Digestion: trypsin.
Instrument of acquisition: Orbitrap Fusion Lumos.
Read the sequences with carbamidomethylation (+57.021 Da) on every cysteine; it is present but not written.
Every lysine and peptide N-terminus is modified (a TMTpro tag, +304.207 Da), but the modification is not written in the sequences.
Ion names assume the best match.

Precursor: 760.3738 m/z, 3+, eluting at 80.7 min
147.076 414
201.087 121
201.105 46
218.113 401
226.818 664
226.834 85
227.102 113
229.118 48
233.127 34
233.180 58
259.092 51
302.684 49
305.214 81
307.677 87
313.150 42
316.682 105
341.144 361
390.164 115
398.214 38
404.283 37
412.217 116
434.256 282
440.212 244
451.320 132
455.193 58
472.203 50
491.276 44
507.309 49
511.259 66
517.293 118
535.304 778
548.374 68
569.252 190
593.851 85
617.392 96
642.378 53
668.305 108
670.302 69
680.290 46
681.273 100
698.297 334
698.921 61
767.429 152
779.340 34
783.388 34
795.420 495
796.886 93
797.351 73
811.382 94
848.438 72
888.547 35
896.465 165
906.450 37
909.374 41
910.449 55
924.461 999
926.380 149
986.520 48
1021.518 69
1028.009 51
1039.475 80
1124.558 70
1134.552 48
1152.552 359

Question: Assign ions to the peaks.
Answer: 147.076: y1+ +Q; 218.113: y2+ +A; 434.256: b1+ +E; 535.304: b2+ +T; 795.420: b4+ +PY; 924.461: b5+ +E; 1021.518: b6+ +P; 1152.552: b7+ +M; 201.087: y2-NH3+; 517.293: b2-H2O+; 906.450: b5-H2O+; 1134.552: b7-H2O+; 507.309: a2+; 767.429: a4+; 896.465: a5+; 1124.558: a7+; 227.102: int EP; 229.118: int VE; 259.092: int EE; 341.144: int PEN; 390.164: int PYE; 440.212: int PENV; 455.193: int EPMP; 472.203: int ENVE; 569.252: int PENVE; 668.305: int PMPENV; 698.297: int PENVEE; 305.214: cleaved tag

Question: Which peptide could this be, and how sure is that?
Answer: {"ETPYEPMPENVEEIVAQ": 0.99}

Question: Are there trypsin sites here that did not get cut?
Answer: No, none.

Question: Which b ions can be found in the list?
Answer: b1, b2, b4, b5, b6 and b7.

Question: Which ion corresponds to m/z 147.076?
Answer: The annotation at m/z 147.076 is y1+, which stands for the last residue (Q), charge 1+.

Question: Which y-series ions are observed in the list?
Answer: y1 and y2.